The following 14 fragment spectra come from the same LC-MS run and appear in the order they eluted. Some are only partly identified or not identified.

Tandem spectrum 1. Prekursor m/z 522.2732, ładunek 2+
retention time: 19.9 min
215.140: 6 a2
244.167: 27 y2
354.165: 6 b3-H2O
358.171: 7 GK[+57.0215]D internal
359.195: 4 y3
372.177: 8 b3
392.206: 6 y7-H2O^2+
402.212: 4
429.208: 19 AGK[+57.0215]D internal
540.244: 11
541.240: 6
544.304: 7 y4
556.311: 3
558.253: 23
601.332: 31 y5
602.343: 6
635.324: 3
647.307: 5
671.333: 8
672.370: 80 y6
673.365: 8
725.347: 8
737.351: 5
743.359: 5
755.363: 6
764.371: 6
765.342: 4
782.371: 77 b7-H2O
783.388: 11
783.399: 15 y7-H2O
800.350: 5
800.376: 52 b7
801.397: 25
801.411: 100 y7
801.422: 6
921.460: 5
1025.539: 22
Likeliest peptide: EIEAGK[+57.0215]DPK (fair, 70%); alternatively another sequence or form (speculative, 30%)

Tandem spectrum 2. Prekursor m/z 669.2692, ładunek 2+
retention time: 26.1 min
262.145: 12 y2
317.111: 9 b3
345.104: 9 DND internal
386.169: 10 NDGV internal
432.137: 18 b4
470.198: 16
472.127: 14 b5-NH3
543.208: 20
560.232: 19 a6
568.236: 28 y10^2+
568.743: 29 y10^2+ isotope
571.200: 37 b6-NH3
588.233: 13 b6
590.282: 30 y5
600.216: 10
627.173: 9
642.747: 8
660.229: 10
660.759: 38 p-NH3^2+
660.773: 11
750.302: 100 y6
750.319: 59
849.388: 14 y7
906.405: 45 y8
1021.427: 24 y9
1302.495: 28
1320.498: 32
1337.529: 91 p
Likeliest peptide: SDNDGVC[+57.0215]DNVDK (firm, 99%)
Elemental formula: C50H80N16O25S
Backbone bonds with an ion: 7 of 11
Cleavage: one end was not made by the enzyme
Order taken from the database: S1-D2, D8-V10, D11-K12

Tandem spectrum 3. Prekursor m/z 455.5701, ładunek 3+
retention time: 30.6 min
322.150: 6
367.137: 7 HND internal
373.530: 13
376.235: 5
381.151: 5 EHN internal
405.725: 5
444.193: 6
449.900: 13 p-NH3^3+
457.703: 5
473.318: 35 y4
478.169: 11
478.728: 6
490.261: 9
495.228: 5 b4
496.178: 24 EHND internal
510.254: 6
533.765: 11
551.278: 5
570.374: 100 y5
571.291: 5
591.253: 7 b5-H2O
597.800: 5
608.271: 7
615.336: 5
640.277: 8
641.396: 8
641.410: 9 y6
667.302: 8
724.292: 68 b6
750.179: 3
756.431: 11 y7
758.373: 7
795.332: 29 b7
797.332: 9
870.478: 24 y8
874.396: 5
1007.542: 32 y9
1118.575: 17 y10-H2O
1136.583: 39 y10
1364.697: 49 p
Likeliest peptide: DIEHNDAPGLKR (firm, 99%)
Elemental formula: C57H93N19O20
Backbone bonds with an ion: 7 of 11
Protein match: Uncharacterized protein (A0A6M4B9T0)
Cleavage: one end was not made by the enzyme
Order taken from the database: D1-I2, G9-R12

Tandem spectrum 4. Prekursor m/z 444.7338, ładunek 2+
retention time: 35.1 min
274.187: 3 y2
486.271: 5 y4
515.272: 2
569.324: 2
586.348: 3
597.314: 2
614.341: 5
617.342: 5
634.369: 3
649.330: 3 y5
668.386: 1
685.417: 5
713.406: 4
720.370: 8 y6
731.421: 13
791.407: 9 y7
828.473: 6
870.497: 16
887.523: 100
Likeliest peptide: PAAYPDVR (good, 90%)
Elemental formula: C40H61N11O12
Backbone bonds with an ion: 5 of 7
Protein match: Uncharacterized protein (A0A6M4BD11)
Cleavage: one end was not made by the enzyme
Order taken from the database: P5-D6, V7-R8

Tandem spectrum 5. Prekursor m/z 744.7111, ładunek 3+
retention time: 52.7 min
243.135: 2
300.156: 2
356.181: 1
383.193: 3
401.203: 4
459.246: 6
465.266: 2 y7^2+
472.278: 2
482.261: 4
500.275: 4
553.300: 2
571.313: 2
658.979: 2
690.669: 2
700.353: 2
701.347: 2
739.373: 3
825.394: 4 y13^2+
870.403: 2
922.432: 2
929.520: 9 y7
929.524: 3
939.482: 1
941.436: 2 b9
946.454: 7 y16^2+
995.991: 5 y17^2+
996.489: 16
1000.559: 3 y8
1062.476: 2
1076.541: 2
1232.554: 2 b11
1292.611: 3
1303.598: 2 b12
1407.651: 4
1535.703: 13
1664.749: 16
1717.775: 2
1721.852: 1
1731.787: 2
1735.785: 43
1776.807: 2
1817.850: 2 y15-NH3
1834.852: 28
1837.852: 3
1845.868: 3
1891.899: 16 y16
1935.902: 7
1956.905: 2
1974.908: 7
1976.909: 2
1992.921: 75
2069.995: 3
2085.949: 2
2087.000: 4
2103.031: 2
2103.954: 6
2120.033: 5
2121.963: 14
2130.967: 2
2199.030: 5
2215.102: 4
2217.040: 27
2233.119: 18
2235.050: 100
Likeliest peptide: IQVGNADQDYQAPSWK[+57.0215]QVK (speculative, 35%); alternatively another sequence or form (fair, 65%)

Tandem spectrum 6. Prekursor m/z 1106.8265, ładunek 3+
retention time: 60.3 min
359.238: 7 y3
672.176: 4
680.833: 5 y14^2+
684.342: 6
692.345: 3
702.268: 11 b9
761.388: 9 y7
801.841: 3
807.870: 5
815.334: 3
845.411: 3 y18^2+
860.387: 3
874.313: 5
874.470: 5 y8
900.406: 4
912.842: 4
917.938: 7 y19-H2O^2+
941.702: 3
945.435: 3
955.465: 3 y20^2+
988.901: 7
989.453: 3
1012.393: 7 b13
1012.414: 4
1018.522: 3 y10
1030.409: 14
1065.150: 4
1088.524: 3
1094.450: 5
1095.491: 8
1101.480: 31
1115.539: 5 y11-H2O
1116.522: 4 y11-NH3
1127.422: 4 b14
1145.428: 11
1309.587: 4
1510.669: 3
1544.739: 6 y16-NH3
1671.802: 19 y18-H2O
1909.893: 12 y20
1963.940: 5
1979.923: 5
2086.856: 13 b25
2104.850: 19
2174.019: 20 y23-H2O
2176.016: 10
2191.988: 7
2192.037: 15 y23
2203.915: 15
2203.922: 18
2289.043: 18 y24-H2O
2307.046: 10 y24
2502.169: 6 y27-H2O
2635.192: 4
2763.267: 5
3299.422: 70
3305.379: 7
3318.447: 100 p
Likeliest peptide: GGDASGEGAN[-17.0265]GGVDPNAGYGANSGAVDGSLSDEAALR (speculative, 35%); alternatively another sequence or form (fair, 65%)

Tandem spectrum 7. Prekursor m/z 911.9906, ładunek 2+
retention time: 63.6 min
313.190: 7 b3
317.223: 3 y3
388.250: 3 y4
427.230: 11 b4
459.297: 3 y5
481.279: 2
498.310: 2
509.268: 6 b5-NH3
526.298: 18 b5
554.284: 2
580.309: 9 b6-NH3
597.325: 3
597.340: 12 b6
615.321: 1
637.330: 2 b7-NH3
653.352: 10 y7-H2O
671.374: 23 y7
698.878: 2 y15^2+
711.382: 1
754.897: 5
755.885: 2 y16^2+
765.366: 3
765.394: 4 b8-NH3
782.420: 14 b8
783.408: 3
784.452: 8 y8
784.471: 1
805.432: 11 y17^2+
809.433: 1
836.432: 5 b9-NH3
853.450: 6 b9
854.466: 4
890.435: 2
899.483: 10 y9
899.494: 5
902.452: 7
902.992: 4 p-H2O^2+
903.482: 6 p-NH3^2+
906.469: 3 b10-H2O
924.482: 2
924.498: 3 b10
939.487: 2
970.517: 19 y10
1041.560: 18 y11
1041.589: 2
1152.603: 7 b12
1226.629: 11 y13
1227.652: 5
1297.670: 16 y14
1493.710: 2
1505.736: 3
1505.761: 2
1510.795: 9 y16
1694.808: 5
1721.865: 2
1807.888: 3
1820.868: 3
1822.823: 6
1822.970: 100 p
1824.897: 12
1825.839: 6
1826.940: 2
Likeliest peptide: NVVNVAGQAADLPDAAVAK (firm, 99%)
Elemental formula: C78H131N23O27
Backbone bonds with an ion: 13 of 18
Protein match: Uncharacterized protein (A0A6M4B9K2)
Cleavage: one end was not made by the enzyme
Order taken from the database: N1-V2, G7-Q8, P13-D14, V17-K19

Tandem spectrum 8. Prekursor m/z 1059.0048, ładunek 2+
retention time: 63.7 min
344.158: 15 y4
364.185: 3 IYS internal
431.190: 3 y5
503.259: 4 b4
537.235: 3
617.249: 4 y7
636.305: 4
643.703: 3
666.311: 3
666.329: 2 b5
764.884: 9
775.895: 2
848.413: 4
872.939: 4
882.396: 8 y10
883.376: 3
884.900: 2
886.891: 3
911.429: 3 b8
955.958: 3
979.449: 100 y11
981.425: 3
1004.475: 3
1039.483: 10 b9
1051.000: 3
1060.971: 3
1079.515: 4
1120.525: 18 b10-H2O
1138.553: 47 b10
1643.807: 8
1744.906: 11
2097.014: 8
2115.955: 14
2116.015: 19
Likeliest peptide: QNFIYSGTQVPPPADASPGGN (good, 90%)
Elemental formula: C93H137N25O32
Backbone bonds with an ion: 9 of 20
Protein match: Uncharacterized protein (A0A6M4B741)
Cleavage: one end was not made by the enzyme
Order taken from the database: Q1-I4, S6-T8, P12-A14, D15-A16, P18-N21

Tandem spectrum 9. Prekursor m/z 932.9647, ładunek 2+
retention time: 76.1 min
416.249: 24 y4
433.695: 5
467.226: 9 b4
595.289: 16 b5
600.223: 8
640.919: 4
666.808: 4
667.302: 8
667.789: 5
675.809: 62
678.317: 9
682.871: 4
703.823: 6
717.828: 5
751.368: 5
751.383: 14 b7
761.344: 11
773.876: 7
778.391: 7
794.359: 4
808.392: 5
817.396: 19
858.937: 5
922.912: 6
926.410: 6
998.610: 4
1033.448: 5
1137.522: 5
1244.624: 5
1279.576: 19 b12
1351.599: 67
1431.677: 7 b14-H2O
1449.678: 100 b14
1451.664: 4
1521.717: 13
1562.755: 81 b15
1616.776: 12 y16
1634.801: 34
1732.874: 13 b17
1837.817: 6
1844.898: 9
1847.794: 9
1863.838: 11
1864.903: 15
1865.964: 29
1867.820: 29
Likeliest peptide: FTFAQGVDANNNAVIAVN (good, 90%)
Elemental formula: C82H125N23O27
Backbone bonds with an ion: 8 of 17
Protein match: Tail fiber protein (A0A6M4B7C7)
Cleavage: one end was not made by the enzyme
Order taken from the database: F1-T2, F3-A4, G6-V7, D8-N12, A13-V14, A16-V17

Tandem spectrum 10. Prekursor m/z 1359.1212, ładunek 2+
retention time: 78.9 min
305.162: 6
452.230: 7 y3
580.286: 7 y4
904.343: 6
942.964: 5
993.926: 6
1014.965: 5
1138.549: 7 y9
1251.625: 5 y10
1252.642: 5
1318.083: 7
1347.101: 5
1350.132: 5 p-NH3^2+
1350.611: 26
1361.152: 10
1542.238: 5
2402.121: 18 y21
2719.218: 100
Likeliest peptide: N[+0.9840]GAAYDGSGDQVLTDITQTDLQYNR with an M+1 precursor (tentative, 55%); alternatively another sequence or form (tentative, 45%)

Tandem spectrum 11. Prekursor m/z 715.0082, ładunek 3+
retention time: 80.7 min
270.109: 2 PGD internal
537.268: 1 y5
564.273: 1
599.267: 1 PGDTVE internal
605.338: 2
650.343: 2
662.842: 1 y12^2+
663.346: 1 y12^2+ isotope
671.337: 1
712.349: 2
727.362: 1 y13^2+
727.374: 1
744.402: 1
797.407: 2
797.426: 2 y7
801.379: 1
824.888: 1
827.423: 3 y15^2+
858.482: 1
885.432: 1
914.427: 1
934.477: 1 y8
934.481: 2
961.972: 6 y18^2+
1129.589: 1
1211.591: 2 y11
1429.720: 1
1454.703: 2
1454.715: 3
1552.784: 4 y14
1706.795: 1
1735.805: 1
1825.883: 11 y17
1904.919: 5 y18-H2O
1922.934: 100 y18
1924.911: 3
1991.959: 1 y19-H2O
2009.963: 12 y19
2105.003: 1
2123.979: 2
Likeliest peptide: MSPGDTVELGGYHFLFDGAK with an M+2 precursor (firm, 99%)
Elemental formula: C97H141N23O30S
Backbone bonds with an ion: 11 of 19
Order taken from the database: G4-D5, G10-Y12, F14-L15, F16-K20

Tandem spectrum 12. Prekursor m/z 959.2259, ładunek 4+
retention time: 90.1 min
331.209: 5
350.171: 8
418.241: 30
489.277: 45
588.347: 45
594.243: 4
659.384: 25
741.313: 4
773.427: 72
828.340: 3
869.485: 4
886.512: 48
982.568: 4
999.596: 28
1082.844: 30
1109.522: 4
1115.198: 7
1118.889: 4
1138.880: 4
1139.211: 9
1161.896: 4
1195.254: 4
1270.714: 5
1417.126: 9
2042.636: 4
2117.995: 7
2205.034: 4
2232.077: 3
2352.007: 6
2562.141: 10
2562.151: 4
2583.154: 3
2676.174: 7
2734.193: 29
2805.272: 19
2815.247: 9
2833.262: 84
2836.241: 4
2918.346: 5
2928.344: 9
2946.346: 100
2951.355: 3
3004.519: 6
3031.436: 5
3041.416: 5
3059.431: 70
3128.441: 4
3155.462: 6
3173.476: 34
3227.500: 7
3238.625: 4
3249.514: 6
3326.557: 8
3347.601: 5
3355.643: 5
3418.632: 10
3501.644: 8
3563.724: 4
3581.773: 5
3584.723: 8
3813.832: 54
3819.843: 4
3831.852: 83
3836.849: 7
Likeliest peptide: no reliable match

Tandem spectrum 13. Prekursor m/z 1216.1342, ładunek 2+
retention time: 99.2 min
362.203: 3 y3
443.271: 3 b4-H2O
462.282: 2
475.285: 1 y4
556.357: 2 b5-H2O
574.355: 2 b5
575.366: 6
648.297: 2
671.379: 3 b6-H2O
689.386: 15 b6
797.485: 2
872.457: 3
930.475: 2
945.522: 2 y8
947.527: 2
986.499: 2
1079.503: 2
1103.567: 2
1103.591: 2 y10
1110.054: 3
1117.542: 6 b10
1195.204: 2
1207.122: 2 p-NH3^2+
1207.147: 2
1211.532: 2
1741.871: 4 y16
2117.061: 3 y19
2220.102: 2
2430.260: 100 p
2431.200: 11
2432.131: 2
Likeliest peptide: VLTFLDPESDPLGTGWNIIQSK with an M+1 precursor (good, 90%)
Elemental formula: C111H172N26O35
Backbone bonds with an ion: 8 of 21
Order taken from the database: V1-T3, F4-L5, P7-D10, P11-L12, G13-T14, G15-I18, Q20-K22

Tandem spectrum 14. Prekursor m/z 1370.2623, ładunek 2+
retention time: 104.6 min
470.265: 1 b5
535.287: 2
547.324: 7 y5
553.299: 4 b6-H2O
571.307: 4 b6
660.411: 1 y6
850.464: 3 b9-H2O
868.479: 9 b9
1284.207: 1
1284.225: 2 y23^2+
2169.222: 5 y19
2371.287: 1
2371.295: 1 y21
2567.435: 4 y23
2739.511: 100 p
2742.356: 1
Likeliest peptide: TAPVTTPSIPTPIQFLQTWLPGFVK (good, 90%)
Elemental formula: C132H203N29O34
Backbone bonds with an ion: 7 of 24
Protein match: Capsid and scaffold protein (A0A6M4B771)
Cleavage: one end was not made by the enzyme
Order taken from the database: T1-A2, P3-V4, P7-I9, P10-W19, P21-K25

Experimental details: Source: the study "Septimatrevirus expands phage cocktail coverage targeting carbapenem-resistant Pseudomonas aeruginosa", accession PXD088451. The sample was digested using trypsin. The instrument used was timsTOF HT.